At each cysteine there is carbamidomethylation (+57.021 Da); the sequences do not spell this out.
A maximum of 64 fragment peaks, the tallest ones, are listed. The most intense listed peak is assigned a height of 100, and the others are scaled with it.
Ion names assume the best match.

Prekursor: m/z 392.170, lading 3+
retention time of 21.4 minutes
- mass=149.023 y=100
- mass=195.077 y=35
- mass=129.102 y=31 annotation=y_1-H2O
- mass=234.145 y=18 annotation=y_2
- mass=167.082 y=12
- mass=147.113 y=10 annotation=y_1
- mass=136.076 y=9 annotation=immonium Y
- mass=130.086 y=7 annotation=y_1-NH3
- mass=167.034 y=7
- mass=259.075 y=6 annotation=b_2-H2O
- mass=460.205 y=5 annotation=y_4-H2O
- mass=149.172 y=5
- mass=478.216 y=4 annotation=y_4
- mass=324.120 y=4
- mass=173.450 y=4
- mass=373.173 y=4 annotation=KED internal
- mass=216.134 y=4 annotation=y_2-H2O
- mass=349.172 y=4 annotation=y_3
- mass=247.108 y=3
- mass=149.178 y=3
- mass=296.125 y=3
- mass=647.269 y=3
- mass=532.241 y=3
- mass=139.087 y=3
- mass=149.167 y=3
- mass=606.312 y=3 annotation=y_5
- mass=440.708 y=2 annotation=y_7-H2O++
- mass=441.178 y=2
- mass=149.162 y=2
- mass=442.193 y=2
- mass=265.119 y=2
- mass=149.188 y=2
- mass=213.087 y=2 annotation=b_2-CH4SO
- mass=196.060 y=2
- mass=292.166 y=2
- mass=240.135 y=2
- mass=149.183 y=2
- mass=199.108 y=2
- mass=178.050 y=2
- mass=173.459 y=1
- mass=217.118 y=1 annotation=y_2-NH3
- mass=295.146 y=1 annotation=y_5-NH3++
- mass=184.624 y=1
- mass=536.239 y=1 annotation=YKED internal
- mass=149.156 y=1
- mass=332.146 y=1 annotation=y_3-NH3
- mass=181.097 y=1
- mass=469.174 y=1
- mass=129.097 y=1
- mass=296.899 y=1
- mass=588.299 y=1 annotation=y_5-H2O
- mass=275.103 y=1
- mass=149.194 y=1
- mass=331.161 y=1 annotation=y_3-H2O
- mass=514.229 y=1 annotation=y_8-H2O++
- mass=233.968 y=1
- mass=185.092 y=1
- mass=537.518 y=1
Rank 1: EM[+15.9949]EYKEDSK
Confidence: very strong, 99%
Mods: oxidation on M2 | Theoretical neutral mass: 1173.4860 Da | Species: Fusobacterium nucleatum | Order taken from the database: E1-Y4

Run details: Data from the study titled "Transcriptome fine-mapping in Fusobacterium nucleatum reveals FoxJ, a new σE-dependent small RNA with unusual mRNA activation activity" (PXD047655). Derived from Fusobacterium nucleatum subsp. nucleatum ATCC 23726. The sample: strain: ATCC 23726; material: cells; genome: NZ_CP028109.1. Digested with trypsin. Spectra were acquired by HCD fragmentation; the instrument was Orbitrap Fusion.